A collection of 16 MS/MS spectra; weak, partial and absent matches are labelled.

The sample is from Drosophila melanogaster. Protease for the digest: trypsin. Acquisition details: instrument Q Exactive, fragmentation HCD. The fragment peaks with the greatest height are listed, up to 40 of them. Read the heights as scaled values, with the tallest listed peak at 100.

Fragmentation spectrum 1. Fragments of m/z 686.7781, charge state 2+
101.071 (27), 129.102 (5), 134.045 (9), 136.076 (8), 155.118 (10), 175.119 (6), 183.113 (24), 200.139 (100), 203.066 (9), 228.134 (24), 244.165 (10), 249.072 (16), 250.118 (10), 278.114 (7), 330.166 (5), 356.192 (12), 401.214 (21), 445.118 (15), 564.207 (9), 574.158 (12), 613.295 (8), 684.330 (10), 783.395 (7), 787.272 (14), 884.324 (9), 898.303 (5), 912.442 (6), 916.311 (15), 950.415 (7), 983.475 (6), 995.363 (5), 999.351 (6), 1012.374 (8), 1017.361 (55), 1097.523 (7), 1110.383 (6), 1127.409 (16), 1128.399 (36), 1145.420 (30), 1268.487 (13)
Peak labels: 101.071 immonium Q, 134.045 y1, 200.139 a2, 203.066 internal SD, 228.134 b2, 249.072 y2, 356.192 b3, 574.158 y5, 787.272 y7, 898.303 y8-H2O, 916.311 y8, 950.415 b8, 999.351 y9-H2O, 1017.361 y9, 1127.409 y10-H2O, 1128.399 y10-NH3, 1145.420 y10
Ranking: {"NLQTENVESSDD plus a sodium ion in place of a proton (+21.982 Da), site not determined": 0.90}
From protein: Large ribosomal subunit protein eL31 (RpL31, Q9V597); Residues: 113-124

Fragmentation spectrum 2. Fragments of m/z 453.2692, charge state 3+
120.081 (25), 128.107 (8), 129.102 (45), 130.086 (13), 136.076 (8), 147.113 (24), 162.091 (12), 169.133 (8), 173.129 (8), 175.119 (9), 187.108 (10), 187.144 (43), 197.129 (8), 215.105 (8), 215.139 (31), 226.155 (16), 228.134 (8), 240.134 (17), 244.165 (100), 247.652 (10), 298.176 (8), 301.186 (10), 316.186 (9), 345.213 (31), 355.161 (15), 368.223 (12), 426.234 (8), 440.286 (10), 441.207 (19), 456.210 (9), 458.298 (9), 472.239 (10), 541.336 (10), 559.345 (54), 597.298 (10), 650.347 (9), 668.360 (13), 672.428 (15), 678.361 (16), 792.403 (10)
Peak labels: 129.102 y1-H2O, 130.086 y1-NH3, 147.113 y1, 187.144 internal LT-CO, 197.129 internal LT-H2O, 215.139 internal LT, 226.155 y2-H2O, 240.134 b2-H2O, 244.165 y2, 298.176 internal TIT-H2O, 316.186 internal TIT, 345.213 y3, 355.161 b3-H2O, 440.286 y4-H2O, 458.298 y4, 472.239 b4, 541.336 y5-H2O, 559.345 y5, 668.360 b6-H2O, 672.428 y6
Ranking: {"(fo)-TKDVLTITLTPK": 0.65, "TK(fo)DVLTITLTPK": 0.20}

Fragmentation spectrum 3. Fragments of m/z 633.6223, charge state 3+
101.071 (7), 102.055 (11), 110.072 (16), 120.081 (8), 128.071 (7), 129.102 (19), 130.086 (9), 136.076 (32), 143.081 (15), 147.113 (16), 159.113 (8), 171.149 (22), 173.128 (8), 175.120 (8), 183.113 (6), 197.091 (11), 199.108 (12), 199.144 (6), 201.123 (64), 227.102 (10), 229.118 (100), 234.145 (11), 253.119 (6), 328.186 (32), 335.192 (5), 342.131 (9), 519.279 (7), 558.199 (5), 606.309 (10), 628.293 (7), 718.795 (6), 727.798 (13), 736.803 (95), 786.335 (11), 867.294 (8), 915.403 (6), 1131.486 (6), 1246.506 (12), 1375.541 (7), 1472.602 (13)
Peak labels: 102.055 immonium E, 129.102 y1-H2O, 130.086 y1-NH3, 147.113 y1, 171.149 internal VV-CO, 199.108 internal PE-CO, 199.144 internal VV, 201.123 a2, 227.102 internal PE, 229.118 b2, 234.145 y2, 328.186 b3, 335.192 y3, 342.131 internal PED, 519.279 y5, 606.309 y6, 727.798 y14-H2O²⁺, 736.803 y14²⁺, 786.335 y15²⁺, 1131.486 y11, 1246.506 y12, 1375.541 y13, 1472.602 y14
Ranking: {"VEVVPEDTDATDSPSTSK with a sodium ion in place of a proton (+21.982 Da) (unlocalised)": 0.90}
From protein: Zinc finger protein 593 homolog (CG3224, Q9W3Y0); Residues: 134-151

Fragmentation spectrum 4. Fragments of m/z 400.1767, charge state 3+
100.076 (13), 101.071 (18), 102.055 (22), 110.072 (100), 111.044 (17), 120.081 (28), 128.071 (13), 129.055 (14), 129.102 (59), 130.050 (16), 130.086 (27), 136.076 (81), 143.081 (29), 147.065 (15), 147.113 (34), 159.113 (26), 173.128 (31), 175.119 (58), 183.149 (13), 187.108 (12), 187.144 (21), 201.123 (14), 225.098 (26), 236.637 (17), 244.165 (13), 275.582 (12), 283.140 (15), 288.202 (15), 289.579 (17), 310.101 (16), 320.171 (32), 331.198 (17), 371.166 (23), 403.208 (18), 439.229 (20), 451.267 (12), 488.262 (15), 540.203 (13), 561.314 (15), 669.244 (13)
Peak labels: 102.055 immonium E, 110.072 immonium H, 136.076 immonium Y, 175.119 y1, 225.098 b2, 288.202 y2, 289.579 b5²⁺, 371.166 y9³⁺, 451.267 y3
Ranking: {"SHEGEVAYIR plus a calcium ion in place of two protons (+37.947 Da), site not determined": 0.90}
From protein: LD40489p (SF2, Q9V3W7); Residues: 176-185

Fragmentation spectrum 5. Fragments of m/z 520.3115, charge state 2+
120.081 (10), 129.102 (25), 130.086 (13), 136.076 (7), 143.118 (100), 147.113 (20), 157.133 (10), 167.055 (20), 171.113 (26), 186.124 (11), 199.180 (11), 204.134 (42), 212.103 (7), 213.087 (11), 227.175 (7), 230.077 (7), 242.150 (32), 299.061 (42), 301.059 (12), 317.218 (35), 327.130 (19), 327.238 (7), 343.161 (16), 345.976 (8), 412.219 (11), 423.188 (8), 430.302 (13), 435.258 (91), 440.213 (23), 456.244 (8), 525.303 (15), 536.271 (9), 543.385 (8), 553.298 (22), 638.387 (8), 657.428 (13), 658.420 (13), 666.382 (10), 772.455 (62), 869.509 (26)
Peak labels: 129.102 y1-H2O, 130.086 y1-NH3, 143.118 a2, 147.113 y1, 171.113 b2, 186.124 y2-H2O, 199.180 internal LI-CO, 204.134 y2, 213.087 internal PN(deam), 227.175 internal LI, 230.077 internal N(deam)N, 317.218 y3, 327.130 internal PN(deam)N, 343.161 internal N(deam)NL, 430.302 y4, 435.258 y8²⁺, 440.213 internal IPN(deam)N, 456.244 internal N(deam)NLI, 543.385 y5, 553.298 internal PN(deam)NLI, 657.428 y6, 666.382 internal PN(deam)NLIL, 772.455 y7, 869.509 y8
Ranking: {"GIPN(deam)NLILGK": 0.80, "GIPNN(deam)LILGK": 0.20}
From protein: Multiprotein bridging factor 1, isoform E (mbf1, M9PFR6); Residues: 112-121

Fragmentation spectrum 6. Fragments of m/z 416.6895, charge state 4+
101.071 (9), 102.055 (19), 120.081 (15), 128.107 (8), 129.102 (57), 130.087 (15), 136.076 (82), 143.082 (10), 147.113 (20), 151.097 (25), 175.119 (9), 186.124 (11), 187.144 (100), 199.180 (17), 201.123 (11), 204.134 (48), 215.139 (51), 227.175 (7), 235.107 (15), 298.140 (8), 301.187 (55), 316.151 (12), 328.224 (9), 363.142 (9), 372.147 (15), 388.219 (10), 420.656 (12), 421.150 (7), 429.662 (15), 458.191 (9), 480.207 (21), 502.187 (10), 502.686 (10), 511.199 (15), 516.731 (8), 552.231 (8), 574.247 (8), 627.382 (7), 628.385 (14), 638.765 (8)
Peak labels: 102.055 immonium E, 129.102 y1-H2O, 130.087 y1-NH3, 136.076 immonium Y, 147.113 y1, 151.097 y3²⁺, 186.124 y2-H2O, 187.144 a2, 199.180 internal LL-CO, 201.123 internal LS, 204.134 y2, 215.139 b2, 227.175 internal LL, 298.140 internal LSD-H2O, 301.187 y3, 316.151 internal LSD, 328.224 b3, 388.219 y4, 420.656 y8-H2O²⁺, 421.150 y8-NH3²⁺, 429.662 y8²⁺, 502.187 y9-H2O²⁺, 502.686 y9-H2O²⁺ M+1
Ranking: {"TLLSDIYDTSESPGK with a calcium ion in place of two protons (+37.947 Da) (unlocalised)": 0.90}

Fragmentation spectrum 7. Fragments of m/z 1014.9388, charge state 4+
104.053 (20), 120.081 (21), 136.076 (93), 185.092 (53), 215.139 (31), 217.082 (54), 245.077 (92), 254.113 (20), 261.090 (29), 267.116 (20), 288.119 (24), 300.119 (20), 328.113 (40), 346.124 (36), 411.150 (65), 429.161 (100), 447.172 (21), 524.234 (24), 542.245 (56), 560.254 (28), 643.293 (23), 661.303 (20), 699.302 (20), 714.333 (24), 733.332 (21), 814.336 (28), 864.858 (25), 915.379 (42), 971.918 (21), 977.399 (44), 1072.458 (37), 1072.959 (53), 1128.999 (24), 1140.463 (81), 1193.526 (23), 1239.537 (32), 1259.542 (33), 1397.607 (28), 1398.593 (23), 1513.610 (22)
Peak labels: -
Ranking: not identified

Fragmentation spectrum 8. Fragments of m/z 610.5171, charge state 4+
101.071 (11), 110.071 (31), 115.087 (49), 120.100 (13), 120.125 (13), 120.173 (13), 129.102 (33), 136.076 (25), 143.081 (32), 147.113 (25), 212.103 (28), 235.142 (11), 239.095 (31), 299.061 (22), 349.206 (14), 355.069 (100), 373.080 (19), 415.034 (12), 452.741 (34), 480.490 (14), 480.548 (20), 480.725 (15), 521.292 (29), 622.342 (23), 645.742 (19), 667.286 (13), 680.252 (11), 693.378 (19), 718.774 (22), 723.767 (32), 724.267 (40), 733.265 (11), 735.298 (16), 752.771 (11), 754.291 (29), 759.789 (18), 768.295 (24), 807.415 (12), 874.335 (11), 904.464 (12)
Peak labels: 110.071 immonium H, 115.087 a2, 129.102 y1-H2O, 143.081 b2, 147.113 y1, 212.103 internal PN, 349.206 y3, 452.741 y9²⁺, 521.292 y5, 622.342 y6, 645.742 b14²⁺, 680.252 b15-H2O²⁺, 693.378 y7, 723.767 b16-H2O²⁺, 724.267 b16-NH3²⁺, 768.295 b17²⁺, 807.415 y8, 904.464 y9
Ranking: {"AANNAAGHGSNATDSSAPNATTATTK plus a calcium ion in place of two protons (+37.947 Da), site not determined": 0.40}

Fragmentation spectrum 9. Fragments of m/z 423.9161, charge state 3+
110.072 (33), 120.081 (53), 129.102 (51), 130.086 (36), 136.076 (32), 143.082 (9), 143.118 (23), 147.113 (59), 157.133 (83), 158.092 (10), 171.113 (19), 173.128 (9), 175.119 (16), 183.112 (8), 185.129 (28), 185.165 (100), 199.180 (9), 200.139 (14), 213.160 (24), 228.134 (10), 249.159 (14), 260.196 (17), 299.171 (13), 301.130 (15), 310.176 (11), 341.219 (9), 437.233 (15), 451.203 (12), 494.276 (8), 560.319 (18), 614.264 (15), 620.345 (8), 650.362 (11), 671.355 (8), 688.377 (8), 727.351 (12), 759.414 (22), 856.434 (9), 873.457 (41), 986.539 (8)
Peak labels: 110.072 immonium H, 120.081 immonium F, 129.102 y1-H2O, 130.086 y1-NH3, 143.118 internal VA-CO, 147.113 y1, 157.133 internal AL-CO, 171.113 internal VA, 185.129 internal AL, 185.165 a2, 200.139 internal LN-CO, 213.160 b2, 228.134 internal LN, 260.196 y2, 299.171 internal ALN, 301.130 internal H(ox)F, 437.233 y7²⁺, 560.319 y4, 671.355 y5-NH3, 688.377 y5, 759.414 y6, 856.434 y7-NH3, 873.457 y7, 986.539 y8
Ranking: {"IVALNAQH(ox)FLK": 0.75}

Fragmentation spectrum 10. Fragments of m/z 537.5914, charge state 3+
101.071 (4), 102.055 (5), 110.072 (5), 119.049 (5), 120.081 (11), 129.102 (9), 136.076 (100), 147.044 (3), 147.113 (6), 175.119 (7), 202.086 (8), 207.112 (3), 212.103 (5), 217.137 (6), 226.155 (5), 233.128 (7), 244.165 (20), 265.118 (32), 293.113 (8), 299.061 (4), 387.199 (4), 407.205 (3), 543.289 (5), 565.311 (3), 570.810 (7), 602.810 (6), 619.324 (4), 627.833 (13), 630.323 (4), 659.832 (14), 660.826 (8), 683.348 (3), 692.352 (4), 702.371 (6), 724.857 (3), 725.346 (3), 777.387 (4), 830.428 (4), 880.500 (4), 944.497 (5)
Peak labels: 101.071 immonium Q, 102.055 immonium E, 129.102 y1-H2O, 136.076 immonium Y, 147.113 y1, 212.103 internal GGP, 226.155 y2-H2O, 244.165 y2, 265.118 a2, 293.113 b2, 570.810 y10-CH4SO²⁺, 602.810 y10²⁺, 627.833 y12-CH4SO²⁺, 659.832 y12²⁺, 880.500 y8-CH4SO, 944.497 y8
Ranking: {"YEGGPYGQR(me)PM(ox)TPK": 0.35}

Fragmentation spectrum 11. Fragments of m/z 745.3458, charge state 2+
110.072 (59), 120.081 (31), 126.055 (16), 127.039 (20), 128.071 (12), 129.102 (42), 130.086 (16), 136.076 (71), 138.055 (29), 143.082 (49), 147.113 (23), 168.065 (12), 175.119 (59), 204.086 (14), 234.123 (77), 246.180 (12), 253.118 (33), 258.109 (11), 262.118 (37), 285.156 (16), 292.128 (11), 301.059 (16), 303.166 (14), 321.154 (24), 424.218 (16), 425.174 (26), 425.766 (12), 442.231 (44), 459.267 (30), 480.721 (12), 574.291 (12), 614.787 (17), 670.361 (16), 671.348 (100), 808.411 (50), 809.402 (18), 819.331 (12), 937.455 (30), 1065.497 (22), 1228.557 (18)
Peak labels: 110.072 immonium H, 120.081 immonium F, 136.076 immonium Y, 175.119 y1, 234.123 a2, 258.109 internal QE, 262.118 b2, 285.156 internal VAN, 292.128 internal YQ, 425.174 b3, 459.267 y4, 574.291 y5, 614.787 y10²⁺, 671.348 y6, 808.411 y7, 819.331 b6, 937.455 y8, 1065.497 y9, 1228.557 y10
Ranking: {"NFYQEHPN(deam)VANR": 0.85, "NFYQEHPNVAN(deam)R": 0.10}
Error: +1.6 ppm; From protein: ATP-dependent RNA helicase p62 (Rm62, P19109); Residues: 245-256

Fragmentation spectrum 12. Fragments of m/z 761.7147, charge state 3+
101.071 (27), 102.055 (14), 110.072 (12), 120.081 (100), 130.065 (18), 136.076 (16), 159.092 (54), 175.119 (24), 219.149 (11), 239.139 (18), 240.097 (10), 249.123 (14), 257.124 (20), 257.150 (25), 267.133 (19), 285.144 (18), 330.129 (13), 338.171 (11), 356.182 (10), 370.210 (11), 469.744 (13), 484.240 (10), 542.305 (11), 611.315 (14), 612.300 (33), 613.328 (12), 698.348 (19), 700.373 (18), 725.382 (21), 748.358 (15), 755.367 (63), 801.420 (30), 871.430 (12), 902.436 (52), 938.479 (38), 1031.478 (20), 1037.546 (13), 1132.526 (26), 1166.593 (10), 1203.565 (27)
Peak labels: 101.071 immonium Q, 102.055 immonium E, 120.081 immonium F, 136.076 immonium Y, 175.119 y1, 257.124 internal QQ, 257.150 a2, 267.133 b2-H2O, 285.144 b2, 338.171 b3-H2O, 356.182 b3, 370.210 internal QQI, 484.240 b4, 611.315 y5, 612.300 b5, 698.348 y6, 725.382 b6, 755.367 y7, 902.436 y8, 1031.478 y9, 1132.526 y10, 1203.565 y11
Ranking: {"(ac)-ELAQQIQQVATEFGSSSYVR": 0.75}

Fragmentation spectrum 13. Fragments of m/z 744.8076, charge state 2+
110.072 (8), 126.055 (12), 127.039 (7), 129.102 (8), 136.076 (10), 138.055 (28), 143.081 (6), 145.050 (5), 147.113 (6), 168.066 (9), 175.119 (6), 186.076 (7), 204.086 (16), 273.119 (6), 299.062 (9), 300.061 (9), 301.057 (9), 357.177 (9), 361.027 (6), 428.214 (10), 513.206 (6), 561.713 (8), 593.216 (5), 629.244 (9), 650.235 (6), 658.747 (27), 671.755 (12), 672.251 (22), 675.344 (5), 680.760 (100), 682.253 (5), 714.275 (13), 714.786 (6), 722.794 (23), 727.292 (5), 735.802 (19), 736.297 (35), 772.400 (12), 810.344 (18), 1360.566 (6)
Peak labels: 129.102 y1-H2O, 136.076 immonium Y, 147.113 y1, 273.119 b3, 675.344 y6, 735.802 parent-H2O²⁺, 736.297 parent-NH3²⁺, 772.400 y7
Ranking: {"TGNYNEPPPNYGK and a calcium ion in place of two protons (+37.947 Da), position not fixed by the fragments": 0.40}

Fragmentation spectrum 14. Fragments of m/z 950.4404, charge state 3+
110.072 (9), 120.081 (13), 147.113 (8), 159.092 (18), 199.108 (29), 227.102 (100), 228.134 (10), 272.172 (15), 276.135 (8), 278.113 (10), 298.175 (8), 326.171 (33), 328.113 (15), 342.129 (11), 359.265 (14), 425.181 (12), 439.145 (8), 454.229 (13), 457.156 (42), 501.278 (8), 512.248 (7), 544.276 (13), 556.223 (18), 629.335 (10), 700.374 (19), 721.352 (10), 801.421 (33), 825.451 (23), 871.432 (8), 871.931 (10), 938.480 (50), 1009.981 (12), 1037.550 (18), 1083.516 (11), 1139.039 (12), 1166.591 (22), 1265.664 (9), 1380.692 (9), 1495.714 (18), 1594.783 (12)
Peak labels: 110.072 immonium H, 120.081 immonium F, 159.092 immonium W, 199.108 internal PE-CO, 227.102 internal PE, 228.134 internal VQ, 272.172 y2, 276.135 internal QF, 278.113 internal SW(kyn), 326.171 internal PEV, 328.113 b3, 342.129 internal DPE, 425.181 internal FSW(kyn), 439.145 b4-H2O, 454.229 internal PEVQ, 457.156 b4, 501.278 y4, 556.223 b5, 629.335 y5, 700.374 y6, 801.421 y7, 871.432 y15²⁺, 871.931 y15²⁺ M+1, 938.480 y8, 1009.981 y17²⁺, 1037.550 y9, 1083.516 y18²⁺, 1139.039 y19-NH3²⁺, 1166.591 y10, 1265.664 y11, 1380.692 y12, 1495.714 y13, 1594.783 y14
Ranking: {"DDPEVQFSW(kyn)FVDDVEVHTAQTQPR": 0.85}
Error: +1.9 ppm

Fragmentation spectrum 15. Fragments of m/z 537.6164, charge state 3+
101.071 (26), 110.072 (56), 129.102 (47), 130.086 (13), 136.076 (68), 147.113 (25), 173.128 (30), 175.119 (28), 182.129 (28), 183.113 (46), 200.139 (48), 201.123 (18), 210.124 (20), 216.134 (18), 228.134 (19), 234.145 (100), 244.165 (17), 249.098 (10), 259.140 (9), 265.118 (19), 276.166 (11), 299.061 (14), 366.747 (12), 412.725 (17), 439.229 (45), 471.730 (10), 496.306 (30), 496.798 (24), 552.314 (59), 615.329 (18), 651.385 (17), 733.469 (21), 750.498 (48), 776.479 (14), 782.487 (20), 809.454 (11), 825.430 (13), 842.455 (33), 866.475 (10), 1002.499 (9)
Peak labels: 101.071 a1, 110.072 immonium H, 136.076 immonium Y, 175.119 y1, 200.139 a2, 210.124 b2-H2O, 228.134 b2, 259.140 y2-NH3, 265.118 internal YT, 276.166 y2, 439.229 y3, 471.730 b8-H2O²⁺, 552.314 y4, 651.385 y5, 866.475 y7, 1002.499 y8-NH3
Ranking: {"QVVQHH(ox)SQVIYTR": 0.50, "QVVQH(ox)HSQVIYTR": 0.20}

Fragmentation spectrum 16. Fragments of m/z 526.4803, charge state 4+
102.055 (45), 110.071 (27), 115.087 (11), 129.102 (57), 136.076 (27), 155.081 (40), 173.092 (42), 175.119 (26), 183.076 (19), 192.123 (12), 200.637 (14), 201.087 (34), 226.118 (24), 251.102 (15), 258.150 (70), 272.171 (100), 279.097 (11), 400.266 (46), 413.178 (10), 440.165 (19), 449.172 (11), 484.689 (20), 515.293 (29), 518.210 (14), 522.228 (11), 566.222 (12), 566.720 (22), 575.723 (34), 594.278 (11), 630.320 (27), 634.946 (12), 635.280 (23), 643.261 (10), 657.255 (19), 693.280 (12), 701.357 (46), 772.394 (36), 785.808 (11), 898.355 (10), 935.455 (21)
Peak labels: 102.055 a1, 110.071 immonium H, 136.076 immonium Y, 173.092 a2, 175.119 y1, 183.076 b2-H2O, 192.123 y3-NH3²⁺, 200.637 y3²⁺, 201.087 b2, 251.102 internal DY-CO, 258.150 y4²⁺, 272.171 y2, 279.097 internal DY, 400.266 y3, 515.293 y4, 518.210 b9-H2O²⁺, 522.228 parent-NH3⁴⁺, 575.723 b10-H2O²⁺, 594.278 y10²⁺, 630.320 y5, 634.946 y16³⁺, 635.280 y16³⁺ M+1, 657.255 b11-H2O²⁺, 701.357 y6, 772.394 y7, 785.808 b14-H2O²⁺, 898.355 b8-H2O, 935.455 y8
Ranking: {"EAAEEDRN(deam)HDYAADDKPR": 0.80, "EAAEEDR(cit)NHDYAADDKPR": 0.10}
From protein: FACT complex subunit spt16 (dre4, Q8IRG6); Residues: 999-1016